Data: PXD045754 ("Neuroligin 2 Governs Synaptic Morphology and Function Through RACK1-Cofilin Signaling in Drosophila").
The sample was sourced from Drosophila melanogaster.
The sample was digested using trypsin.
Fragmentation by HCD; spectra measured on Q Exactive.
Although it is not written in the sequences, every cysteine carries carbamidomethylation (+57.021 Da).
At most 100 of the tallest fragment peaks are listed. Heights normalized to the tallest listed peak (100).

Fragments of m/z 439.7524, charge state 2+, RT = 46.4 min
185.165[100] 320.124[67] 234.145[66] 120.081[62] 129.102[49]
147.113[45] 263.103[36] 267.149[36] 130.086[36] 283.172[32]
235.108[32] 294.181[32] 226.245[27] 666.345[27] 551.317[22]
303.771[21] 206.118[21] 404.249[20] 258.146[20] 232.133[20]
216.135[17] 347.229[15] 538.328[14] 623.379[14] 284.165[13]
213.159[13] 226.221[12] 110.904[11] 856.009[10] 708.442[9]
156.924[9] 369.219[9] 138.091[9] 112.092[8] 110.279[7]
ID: LVDFGLSK
Est. probability: 99%
Not ruled out: none found
Mods: none
Molecular formula: C41H67N9O12
Intensity explained: 67%
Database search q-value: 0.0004
Organism: Drosophila melanogaster
Assignments:
y1: 147.113
y2: 234.145
y3: 347.229
y4: 404.249
y5: 551.317
y6: 666.345
b2: 213.159
y1-H2O: 129.102
y1-NH3: 130.086
y2-H2O: 216.135
a2: 185.165
internal DF-CO: 235.108
internal GLS: 258.146
internal DF: 263.103
internal DFG: 320.124
imm. F: 120.081